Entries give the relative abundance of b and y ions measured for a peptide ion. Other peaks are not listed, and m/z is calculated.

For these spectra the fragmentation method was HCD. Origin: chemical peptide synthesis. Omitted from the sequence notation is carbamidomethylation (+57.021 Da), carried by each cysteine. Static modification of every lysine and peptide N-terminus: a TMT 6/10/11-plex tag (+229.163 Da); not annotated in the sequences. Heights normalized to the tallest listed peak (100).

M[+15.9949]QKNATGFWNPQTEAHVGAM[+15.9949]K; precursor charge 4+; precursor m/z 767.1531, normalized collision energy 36
[
> 375.723 3 = y5(2+)
> 376.276 24 = y1
> 377.206 2 = b1
> 444.252 20 = y6(2+)
> 479.771 6 = y7(2+)
> 488.786 3 = b4(2+)
> 523.311 7 = y2
> 524.305 9 = b5(2+)
> 574.829 8 = b6(2+)
> 594.348 10 = y3
> 594.816 5 = y9(2+)
> 603.339 8 = b7(2+)
> 620.980 5 = y14(3+)
> 651.370 68 = y4
> 676.873 30 = b8(2+)
> 697.349 2 = y17(3+)
> 707.372 16 = y11(2+)
> 750.438 38 = y5
> 764.393 5 = y12(2+)
> 769.913 22 = b9(2+)
> 772.725 14 = b16(3+)
> 805.747 7 = b17(3+)
> 824.755 3 = b18(3+)
> 826.935 100 = b10(2+)
> 848.434 2 = b19(3+)
> 875.461 5 = b11(2+)
> 887.497 10 = y6
> 939.490 11 = b12(2+)
> 958.534 11 = y7
> 990.014 3 = b13(2+)
> 1045.520 6 = y17(2+)
> 1054.535 14 = b14(2+)
> 1087.577 5 = y8
> 1090.054 21 = b15(2+)
> 1188.624 6 = y9
> 1652.862 5 = b10
]

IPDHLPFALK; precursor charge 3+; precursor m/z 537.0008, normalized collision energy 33
[
> 343.254 11 = b1
> 346.700 100 = b4(2+)
> 354.236 1 = y4(2+)
> 376.276 20 = y1
> 402.763 54 = y5(2+)
> 451.768 3 = b6(2+)
> 459.305 4 = y6(2+)
> 489.360 20 = y2
> 525.303 4 = b7(2+)
> 555.334 34 = b3
> 560.397 34 = y3
> 560.821 3 = b8(2+)
> 692.393 31 = b4
> 707.465 14 = y4
> 804.518 51 = y5
]

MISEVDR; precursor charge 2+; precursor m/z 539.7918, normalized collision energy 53
[
> 175.119 100 = y1
> 290.146 6 = y2
> 361.211 49 = b1
> 389.214 9 = y3
> 474.295 19 = b2
> 518.257 1 = y4
> 561.327 16 = b3
> 605.289 2 = y5
> 690.369 5 = b4
> 718.373 2 = y6
]

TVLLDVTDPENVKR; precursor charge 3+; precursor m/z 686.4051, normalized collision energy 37
[
> 175.119 25 = y1
> 331.218 37 = b1
> 373.248 44 = y4(2+)
> 430.286 50 = b2
> 543.370 62 = b3
> 643.867 37 = y9(2+)
> 656.454 31 = b4
> 701.380 6 = y10(2+)
> 745.488 6 = y4
> 757.922 12 = y11(2+)
> 771.481 100 = b5
> 814.464 44 = y12(2+)
> 863.999 6 = y13(2+)
> 870.550 19 = b6
> 942.048 6 = b13(2+)
> 971.597 50 = b7
> 1086.624 100 = b8
]

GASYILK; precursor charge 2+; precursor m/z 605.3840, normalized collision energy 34
[
> 287.192 31 = b1
> 358.229 48 = b2
> 376.276 100 = y1
> 445.261 44 = b3
> 489.360 81 = y2
> 602.444 53 = y3
> 608.324 76 = b4
> 721.408 78 = b5
> 765.507 25 = y4
> 834.492 55 = b6
> 852.539 38 = y5
> 923.576 14 = y6
]

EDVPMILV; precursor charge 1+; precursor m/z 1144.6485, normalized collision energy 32
[
> 359.213 7 = b1
> 474.240 100 = b2
> 572.348 4 = y5
> 573.308 65 = b3
> 670.361 10 = b4
> 801.401 34 = b5
> 914.485 27 = b6
> 1027.570 12 = b7
]

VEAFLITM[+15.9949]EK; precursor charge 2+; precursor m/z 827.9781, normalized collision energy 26
[
> 329.239 67 = b1
> 376.276 67 = y1
> 458.281 67 = b2
> 529.318 67 = b3
> 676.387 67 = b4
> 753.401 67 = y4
> 789.471 100 = b5
> 866.485 33 = y5
> 902.555 67 = b6
]

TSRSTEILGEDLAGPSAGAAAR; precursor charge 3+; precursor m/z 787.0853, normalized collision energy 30
[
> 559.324 12 = b8(2+)
> 652.356 25 = b10(2+)
> 700.374 25 = y8
> 709.870 100 = b11(2+)
> 757.395 62 = y9
> 766.412 88 = b12(2+)
> 801.930 62 = b13(2+)
> 828.432 38 = y10
> 830.441 38 = b14(2+)
> 941.516 25 = y11
]

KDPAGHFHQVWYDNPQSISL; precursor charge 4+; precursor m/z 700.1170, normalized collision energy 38
[
> 110.071 21 = immonium H
> 132.102 10 = y1
> 219.134 22 = y2
> 294.218 2 = b1(2+)
> 351.731 100 = b2(2+)
> 400.258 1 = b3(2+)
> 435.776 3 = b4(2+)
> 450.256 13 = b8(3+)
> 464.287 4 = b5(2+)
> 492.942 58 = b9(3+)
> 525.965 45 = b10(3+)
> 532.816 25 = b6(2+)
> 587.428 7 = b1
> 587.991 11 = b11(3+)
> 606.351 23 = b7(2+)
> 642.346 9 = b12(3+)
> 644.361 3 = y6
> 674.880 24 = b8(2+)
> 680.688 20 = b13(3+)
> 702.455 22 = b2
> 718.702 12 = b14(3+)
> 738.909 23 = b9(2+)
> 788.443 18 = b10(2+)
> 870.545 1 = b4
> 881.483 4 = b11(2+)
> 927.566 1 = b5
> 963.015 1 = b12(2+)
> 1020.528 3 = b13(2+)
> 1064.625 2 = b6
> 1077.550 3 = b14(2+)
> 1211.694 2 = b7
]

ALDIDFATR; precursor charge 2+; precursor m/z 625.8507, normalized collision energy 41
[
> 175.119 50 = y1
> 276.167 7 = y2
> 301.207 31 = b1
> 347.204 8 = y3
> 414.291 14 = b2
> 494.272 100 = y4
> 529.318 73 = b3
> 609.299 6 = y5
> 642.402 14 = b4
> 722.383 40 = y6
> 757.429 99 = b5
> 837.410 7 = y7
> 904.498 15 = b6
> 950.494 8 = y8
> 975.535 6 = b7
]